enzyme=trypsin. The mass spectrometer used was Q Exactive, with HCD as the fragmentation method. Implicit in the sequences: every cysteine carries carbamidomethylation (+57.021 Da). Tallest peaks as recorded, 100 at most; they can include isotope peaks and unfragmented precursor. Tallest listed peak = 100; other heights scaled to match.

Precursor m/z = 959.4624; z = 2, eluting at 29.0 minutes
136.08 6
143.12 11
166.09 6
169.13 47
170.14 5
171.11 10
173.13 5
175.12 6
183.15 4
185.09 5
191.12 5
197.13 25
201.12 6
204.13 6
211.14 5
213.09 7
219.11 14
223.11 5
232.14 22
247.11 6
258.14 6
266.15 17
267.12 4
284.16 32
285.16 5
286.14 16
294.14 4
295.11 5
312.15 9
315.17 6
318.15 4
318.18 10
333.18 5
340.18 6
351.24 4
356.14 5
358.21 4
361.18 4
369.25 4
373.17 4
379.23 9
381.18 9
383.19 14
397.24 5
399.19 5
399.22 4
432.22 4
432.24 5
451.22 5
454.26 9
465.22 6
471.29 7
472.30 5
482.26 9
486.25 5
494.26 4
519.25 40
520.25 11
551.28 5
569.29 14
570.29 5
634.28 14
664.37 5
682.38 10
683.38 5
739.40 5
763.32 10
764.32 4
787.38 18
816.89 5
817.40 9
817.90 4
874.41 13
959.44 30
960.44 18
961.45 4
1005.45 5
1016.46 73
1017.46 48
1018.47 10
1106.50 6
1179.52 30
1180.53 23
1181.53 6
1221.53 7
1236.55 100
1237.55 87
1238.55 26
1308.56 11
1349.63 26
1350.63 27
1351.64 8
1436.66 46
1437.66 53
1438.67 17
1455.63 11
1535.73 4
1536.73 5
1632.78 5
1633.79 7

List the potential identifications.
GLDPVSLGYGPVEDSAEGR 0.99

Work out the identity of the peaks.
- imm(Y), 136.08
- a2, 143.12
- internal PV-CO, 169.13
- internal PV-CO M+1, 170.14
- b2, 171.11
- internal SL-CO, 173.13
- y1, 175.12
- internal DP-CO, 185.09
- internal PV, 197.13
- internal SL, 201.12
- internal DP, 213.09
- y2, 232.14
- a3, 258.14
- internal PVS-H2O, 266.15
- internal PVS, 284.16
- internal PVS M+1, 285.16
- b3, 286.14
- internal DPV, 312.15
- y3, 361.18
- b4, 383.19
- internal PVSL, 397.24
- internal DPVS, 399.19
- y4, 432.22
- a5, 454.26
- b5, 482.26
- y5, 519.25
- y5 M+1, 520.25
- b6-H2O, 551.28
- b6, 569.29
- b6 M+1, 570.29
- y6, 634.28
- b7-H2O, 664.37
- b7, 682.38
- b7 M+1, 683.38
- b8, 739.40
- y7, 763.32
- y7 M+1, 764.32
- y16++, 816.89
- y16++ M+1, 817.40
- y16++ M+2, 817.90
- y17++, 874.41
- y10, 1016.46
- y10 M+1, 1017.46
- y10 M+2, 1018.47
- y11, 1179.52
- y11 M+1, 1180.53
- y11 M+2, 1181.53
- y12, 1236.55
- y12 M+1, 1237.55
- y12 M+2, 1238.55
- y13, 1349.63
- y13 M+1, 1350.63
- y13 M+2, 1351.64
- y14, 1436.66
- y14 M+1, 1437.66
- y14 M+2, 1438.67
- y15, 1535.73
- y15 M+1, 1536.73
- y16, 1632.78
- y16 M+1, 1633.79